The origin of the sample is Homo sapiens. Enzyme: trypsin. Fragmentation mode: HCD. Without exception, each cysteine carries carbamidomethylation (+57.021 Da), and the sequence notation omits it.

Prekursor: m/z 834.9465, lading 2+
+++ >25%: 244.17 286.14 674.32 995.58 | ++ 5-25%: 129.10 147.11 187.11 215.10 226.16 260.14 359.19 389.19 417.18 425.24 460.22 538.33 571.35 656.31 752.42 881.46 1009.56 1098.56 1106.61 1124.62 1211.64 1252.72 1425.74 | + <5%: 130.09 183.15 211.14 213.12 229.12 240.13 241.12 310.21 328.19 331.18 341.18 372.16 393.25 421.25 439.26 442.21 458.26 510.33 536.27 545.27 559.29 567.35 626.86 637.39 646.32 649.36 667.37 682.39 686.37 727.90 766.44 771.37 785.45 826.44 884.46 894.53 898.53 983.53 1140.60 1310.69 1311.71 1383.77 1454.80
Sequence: DVAMKEPLVDIVDPK
P(correct): 0.99
Molecular formula: C74H125N17O24S; Theoretical neutral mass: 1667.8804 Da; Precursor error: -1.2 ppm; Intensity explained: 86%; Protein match: Protein arginine N-methyltransferase 8 (PRMT8, Q9NR22); Order not shown by the fragments: D1-V2
Peak annotations: y1 at 147.11, y2 at 244.17, y3 at 359.19, y4 at 458.26, y5 at 571.35, y6 at 686.37, y7 at 785.45, y8 at 898.53, y9 at 995.58, y10 at 1124.62, y11 at 1252.72, y11(2+) at 626.86, y12 at 1383.77, y13 at 1454.80, y13(2+) at 727.90, b2 at 215.10, b3 at 286.14, b4 at 417.18, b5 at 545.27, b6 at 674.32, b7 at 771.37, b8 at 884.46, b9 at 983.53, b10 at 1098.56, b11 at 1211.64, b13 at 1425.74, y1-18 at 129.10, y1-17 at 130.09, y2-18 at 226.16, y3-18 at 341.18, y10-18 at 1106.61, b6-18 at 656.31, a2 at 187.11, a4 at 389.19, a6 at 646.32, p-17(2+) at 826.44, int. PL-28 at 183.15, int. PL at 211.14, int. DI at 229.12, int. MK at 260.14, int. PLV at 310.21, int. LVD at 328.19, int. AMK at 331.18, int. PLVD at 425.24, int. EPLV at 439.26, int. AMKE at 460.22, int. PLVDI at 538.33, int. PLVDIV at 637.39